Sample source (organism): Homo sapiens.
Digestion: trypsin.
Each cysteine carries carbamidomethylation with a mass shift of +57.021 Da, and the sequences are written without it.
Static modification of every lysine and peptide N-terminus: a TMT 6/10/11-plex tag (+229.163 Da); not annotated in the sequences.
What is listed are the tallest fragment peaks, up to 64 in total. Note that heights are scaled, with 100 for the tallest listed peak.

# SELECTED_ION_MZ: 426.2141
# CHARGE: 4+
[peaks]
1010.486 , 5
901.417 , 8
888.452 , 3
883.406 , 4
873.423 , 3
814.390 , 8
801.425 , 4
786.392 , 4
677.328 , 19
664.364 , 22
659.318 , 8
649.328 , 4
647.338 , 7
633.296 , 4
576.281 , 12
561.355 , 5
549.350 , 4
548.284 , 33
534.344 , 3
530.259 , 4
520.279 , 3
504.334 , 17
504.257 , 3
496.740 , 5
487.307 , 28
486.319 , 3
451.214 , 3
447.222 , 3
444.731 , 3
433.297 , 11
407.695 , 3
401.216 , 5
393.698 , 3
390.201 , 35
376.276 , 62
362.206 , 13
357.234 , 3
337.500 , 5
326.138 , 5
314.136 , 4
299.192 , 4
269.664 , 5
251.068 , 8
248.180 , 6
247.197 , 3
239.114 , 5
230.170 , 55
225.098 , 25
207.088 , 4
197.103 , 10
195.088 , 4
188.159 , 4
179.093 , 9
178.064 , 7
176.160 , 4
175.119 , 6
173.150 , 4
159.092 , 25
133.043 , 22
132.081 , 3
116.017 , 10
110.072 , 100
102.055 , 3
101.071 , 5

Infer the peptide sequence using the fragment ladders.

With m/z 426.2141 and charge 4+, the precursor has a neutral mass of 1700.827 Da.

Here is the y series, read from the C-terminus and starting from water plus a proton (19.018):
y1 376.276: +357.258 = K(+229.16)
y2 504.334: +128.058 = Q
y3 664.364: +160.030 = C(+57.02)
y4 801.425: +137.061 = H
y5 888.452: +87.027 = S
The last y ion falls 813.38 short of MH+, which corresponds to unidentified residues

Here is the b series, read from the N-terminus and starting from a proton (1.007):
b1 390.201: +389.194 = C(+57.02) with the terminal +229.16
b2 576.281: +186.080 = W
b3 677.328: +101.047 = T
b4 814.390: +137.062 = H
b5 901.417: +87.027 = S

It matches CWTHSHCQK, which is 1700.828 Da by calculation.

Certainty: very strong
Fragment ions: Q immonium 101.071, H immonium 110.072, C(cam) immonium 133.043, W immonium 159.092, internal HS-CO 197.103, internal HS-H2O 207.088, internal HS 225.098, whole tag 230.170, internal TH 239.114, a1 362.206, y1 376.276, b1 390.201, y4^2 401.216, b4^2 407.695, y5^2 444.731, b5^2 451.214, y2-NH3 487.307, y6-H2O^2 504.257, y2 504.334, a2 548.284, b2 576.281, y3-NH3 647.338, a3 649.328, b3-H2O 659.318, y3 664.364, b3 677.328, a4 786.392, y4 801.425, b4 814.390, a5 873.423, b5-H2O 883.406, y5 888.452, b5 901.417